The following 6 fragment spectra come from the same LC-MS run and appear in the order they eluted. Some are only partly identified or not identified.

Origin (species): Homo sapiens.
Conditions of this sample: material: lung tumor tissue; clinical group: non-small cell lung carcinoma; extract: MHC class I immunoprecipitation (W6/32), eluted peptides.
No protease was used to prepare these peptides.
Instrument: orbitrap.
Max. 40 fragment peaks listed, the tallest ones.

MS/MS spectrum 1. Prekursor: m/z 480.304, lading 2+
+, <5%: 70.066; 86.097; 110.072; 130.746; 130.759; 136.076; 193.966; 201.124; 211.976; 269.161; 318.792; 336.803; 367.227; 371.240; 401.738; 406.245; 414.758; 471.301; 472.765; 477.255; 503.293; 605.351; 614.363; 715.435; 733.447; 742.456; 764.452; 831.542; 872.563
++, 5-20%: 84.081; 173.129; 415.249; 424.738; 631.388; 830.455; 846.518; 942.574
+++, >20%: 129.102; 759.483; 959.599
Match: SLKKRQSL
Posterior probability: 99%
Alternatives: -
Explained intensity: 62% | Species: Homo sapiens | Stretches of unproven order: R5-Q6
Explained peaks:
  84.08 imm(K-17)
  86.10 imm(L/I)
  173.13 a2
  201.12 b2
  371.24 b6^2
  406.25 b7-17^2
  414.76 b7^2
  471.30 p-18^2
  503.29 y4
  614.36 y5-17
  631.39 y5
  742.46 y6-17
  759.48 y6
  872.56 y7
  959.60 p

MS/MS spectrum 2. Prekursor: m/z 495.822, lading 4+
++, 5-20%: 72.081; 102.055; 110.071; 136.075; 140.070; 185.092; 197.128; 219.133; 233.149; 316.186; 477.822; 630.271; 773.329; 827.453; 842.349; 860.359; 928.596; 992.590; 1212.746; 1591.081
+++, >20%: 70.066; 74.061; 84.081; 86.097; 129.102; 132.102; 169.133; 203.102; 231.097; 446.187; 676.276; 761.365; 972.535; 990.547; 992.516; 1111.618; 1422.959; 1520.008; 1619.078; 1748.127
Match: KKKKNKKKKSPVPVETL
Posterior probability: 90%
Alternatives: -
Explained intensity: 48% | Species: Homo sapiens | Stretches of unproven order: K3-V12
Explained peaks:
  70.07 imm(P)
  72.08 imm(V)
  74.06 imm(T)
  84.08 imm(K-17)
  86.10 imm(L/I)
  102.06 imm(E)
  129.10 b2^2
  132.10 y1
  233.15 y2
  1422.96 b12
  1520.01 b13
  1591.08 a14
  1619.08 b14
  1748.13 b15
Likely also present: TESKDDPSL, 2+, precursor 496.23. Ions: y2 219.13, b2 231.10, y3 316.19, b6 676.28, y7 761.37, b7 773.33, b8 860.36

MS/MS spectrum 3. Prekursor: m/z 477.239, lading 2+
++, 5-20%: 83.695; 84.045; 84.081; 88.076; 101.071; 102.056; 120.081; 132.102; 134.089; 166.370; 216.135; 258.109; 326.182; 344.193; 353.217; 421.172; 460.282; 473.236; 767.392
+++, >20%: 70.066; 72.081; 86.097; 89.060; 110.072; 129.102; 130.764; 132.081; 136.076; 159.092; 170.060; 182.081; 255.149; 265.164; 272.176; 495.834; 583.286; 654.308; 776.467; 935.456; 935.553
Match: WISKQEY
Posterior probability: 80%
Alternatives: another sequence or form 20%
Explained peaks:
  84.05 imm(E-18)
  84.08 imm(K-17)
  86.10 imm(L/I)
  101.07 imm(Q)
  102.06 imm(E)
  136.08 imm(Y)
  159.09 imm(W)
  182.08 y1
  272.18 a2
  326.18 int(SKQ-18)
  344.19 int(SKQ)
  421.17 y3-18
  473.24 int(SKQE)
  654.31 y5
  767.39 y6

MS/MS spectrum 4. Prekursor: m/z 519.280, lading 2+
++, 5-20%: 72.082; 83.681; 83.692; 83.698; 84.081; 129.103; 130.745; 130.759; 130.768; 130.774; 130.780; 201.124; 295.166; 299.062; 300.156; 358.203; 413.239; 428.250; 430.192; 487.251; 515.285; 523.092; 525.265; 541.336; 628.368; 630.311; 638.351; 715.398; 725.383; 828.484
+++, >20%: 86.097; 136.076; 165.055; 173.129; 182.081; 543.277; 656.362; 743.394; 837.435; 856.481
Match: SINLTVDIY
Posterior probability: 90%
Alternatives: VSENLLSLY 5%
The fragments do not clearly separate these candidates.
Explained intensity: 64% | Species: Homo sapiens | Stretches of unproven order: S1-I2, N3-L4, T5-V6
Explained peaks under the best match:
  72.08 imm(V)
  86.10 imm(L/I)
  136.08 imm(Y)
  173.13 a2
  182.08 y1
  201.12 b2
  295.17 y2
  428.25 b4
  628.37 b6
  715.40 a7
  725.38 b7-18
  743.39 b7
  828.48 a8
  837.44 y7
  856.48 b8

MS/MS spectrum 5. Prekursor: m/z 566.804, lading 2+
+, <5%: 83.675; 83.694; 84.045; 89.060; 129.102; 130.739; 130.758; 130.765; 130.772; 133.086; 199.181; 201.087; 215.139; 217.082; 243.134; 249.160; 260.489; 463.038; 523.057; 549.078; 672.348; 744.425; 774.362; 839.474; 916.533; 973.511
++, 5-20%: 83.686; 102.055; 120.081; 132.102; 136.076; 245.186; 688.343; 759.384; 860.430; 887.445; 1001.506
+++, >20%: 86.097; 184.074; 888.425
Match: SEMRALAELL
Posterior probability: 90%
Alternatives: -
Explained intensity: 71% | Species: Homo sapiens | Stretches of unproven order: S1-E2, M3-L6
Explained peaks:
  84.05 imm(E-18)
  86.10 imm(L/I)
  102.06 imm(E)
  132.10 y1
  201.09 int(AE)
  215.14 int(EL-28)
  217.08 b2
  243.13 int(EL)
  245.19 y2
  688.34 b6
  759.38 b7
  860.43 a8
  888.43 b8
  916.53 y8
  973.51 a9
  1001.51 b9

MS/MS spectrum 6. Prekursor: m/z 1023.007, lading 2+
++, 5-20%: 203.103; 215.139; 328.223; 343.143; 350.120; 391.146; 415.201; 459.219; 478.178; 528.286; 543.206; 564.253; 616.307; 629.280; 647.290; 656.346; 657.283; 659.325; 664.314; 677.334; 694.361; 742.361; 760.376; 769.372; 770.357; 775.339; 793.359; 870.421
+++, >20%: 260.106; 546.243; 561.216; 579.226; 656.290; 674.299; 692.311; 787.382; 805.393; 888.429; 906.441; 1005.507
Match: not identified